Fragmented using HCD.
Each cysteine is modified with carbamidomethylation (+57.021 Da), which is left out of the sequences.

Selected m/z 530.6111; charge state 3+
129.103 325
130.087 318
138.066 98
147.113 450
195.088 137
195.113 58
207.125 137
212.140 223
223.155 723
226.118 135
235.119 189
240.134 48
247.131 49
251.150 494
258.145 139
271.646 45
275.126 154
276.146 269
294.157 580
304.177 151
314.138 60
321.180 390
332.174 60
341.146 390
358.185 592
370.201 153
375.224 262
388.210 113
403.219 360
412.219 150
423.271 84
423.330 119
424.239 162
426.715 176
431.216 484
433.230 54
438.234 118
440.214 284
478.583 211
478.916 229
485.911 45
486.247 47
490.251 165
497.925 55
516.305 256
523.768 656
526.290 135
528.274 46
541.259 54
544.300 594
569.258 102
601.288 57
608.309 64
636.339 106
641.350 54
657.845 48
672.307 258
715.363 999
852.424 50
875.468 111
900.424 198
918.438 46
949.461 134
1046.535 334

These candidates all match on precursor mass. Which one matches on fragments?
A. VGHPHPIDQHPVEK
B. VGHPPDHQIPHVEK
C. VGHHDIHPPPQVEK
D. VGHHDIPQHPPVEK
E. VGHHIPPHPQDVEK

Answer: E (VGHHIPPHPQDVEK). b and y ions that find a matching peak: 8 for A, 5 for B, 6 for C, 6 for D and 18 for E.

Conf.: 0.99
Matched peaks: 129.103: a2, 130.087: y1-17, 147.113: y1, 195.088: internal GH, 195.113: internal PP, 207.125: internal PH-28, 223.155: internal HI-28, 226.118: internal PQ, 235.119: internal PH, 247.131: internal HH-28, 251.150: internal HI, 258.145: y2-18, 275.126: internal HH, 276.146: b3-18, 294.157: b3, 321.180: b6^2+, 332.174: internal PPH, 341.146: internal PQD, 358.185: y6^2+, 375.224: y3, 388.210: internal HHI, 403.219: a4, 426.715: y7^2+, 431.216: b4, 438.234: b8^2+, 440.214: internal PQDV, 478.583: y12^3+, 478.916: y12^3+ M+1, 490.251: y4, 516.305: a5, 523.768: y9^2+, 526.290: b5-18, 544.300: b5, 569.258: internal PQDVE, 601.288: y5-17, 608.309: b11^2+, 641.350: b6, 657.845: b12^2+, 672.307: internal PPHPQD, 715.363: y6, 852.424: y7, 875.468: b8, 1046.535: y9